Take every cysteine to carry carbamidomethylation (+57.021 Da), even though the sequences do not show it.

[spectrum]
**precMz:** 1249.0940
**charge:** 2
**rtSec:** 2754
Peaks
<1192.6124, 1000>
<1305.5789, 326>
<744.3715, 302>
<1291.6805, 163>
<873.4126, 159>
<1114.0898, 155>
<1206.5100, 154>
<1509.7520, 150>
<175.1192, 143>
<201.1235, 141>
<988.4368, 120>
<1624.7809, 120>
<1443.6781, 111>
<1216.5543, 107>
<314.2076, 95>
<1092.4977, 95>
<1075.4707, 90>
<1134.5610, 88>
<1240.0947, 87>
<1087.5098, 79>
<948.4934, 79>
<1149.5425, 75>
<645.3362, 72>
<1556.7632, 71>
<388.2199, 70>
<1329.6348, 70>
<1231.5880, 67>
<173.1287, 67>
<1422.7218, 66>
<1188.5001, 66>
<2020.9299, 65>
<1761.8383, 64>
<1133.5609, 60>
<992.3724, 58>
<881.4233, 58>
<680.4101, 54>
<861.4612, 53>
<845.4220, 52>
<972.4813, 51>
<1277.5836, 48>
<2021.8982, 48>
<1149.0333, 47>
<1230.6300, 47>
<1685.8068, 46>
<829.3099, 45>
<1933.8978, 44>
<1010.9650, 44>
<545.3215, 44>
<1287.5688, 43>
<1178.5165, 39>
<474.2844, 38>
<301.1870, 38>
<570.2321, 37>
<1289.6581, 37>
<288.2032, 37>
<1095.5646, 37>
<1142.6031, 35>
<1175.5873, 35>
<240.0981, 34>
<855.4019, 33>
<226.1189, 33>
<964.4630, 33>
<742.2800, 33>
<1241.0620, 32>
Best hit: SLIYSGDHDSMVPFSSTQAWIR - 99%
Modifications: none | Formula: C111H165N29O35S | Monoisotopic mass: 2496.1744 Da | Precursor error: -0.4 ppm | Bonds covered: 17 of 21 | Observed mass: 2496.173 Da | Order not shown by the fragments: S1-L2, G6-D7, S16-Q18
Ion assignments: 173.1287 a2 | 175.1192 y1 | 201.1235 b2 | 288.2032 y2 | 314.2076 b3 | 474.2844 y3 | 545.3215 y4 | 845.4220 a8 | 855.4019 b8-18 | 861.4612 y7 | 873.4126 b8 | 881.4233 y15^2 | 948.4934 y8 | 988.4368 b9 | 1010.9650 y18^2 | 1075.4707 b10 | 1092.4977 y19^2 | 1095.5646 y9 | 1149.0333 y20^2 | 1149.5425 y20^2 M+1 | 1175.5873 y10-17 | 1178.5165 a11 | 1188.5001 b11-18 | 1192.6124 y10 | 1206.5100 b11 | 1240.0947 precursor-18^2 | 1277.5836 a12 | 1287.5688 b12-18 | 1291.6805 y11 | 1305.5789 b12 | 1422.7218 y12 | 1509.7520 y13 | 1624.7809 y14 | 1761.8383 y15 | 1933.8978 y17 | 2020.9299 y18

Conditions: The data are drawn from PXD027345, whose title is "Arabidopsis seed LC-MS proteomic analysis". The sample was taken from Arabidopsis thaliana. Conditions of this sample: strain: Columbia-0; material: germinating seeds; genotype: wild type; extract: total protein, chloroform/methanol precipitation, tryptic digest. enzyme=trypsin. Data were collected with HCD fragmentation on Q Exactive HF.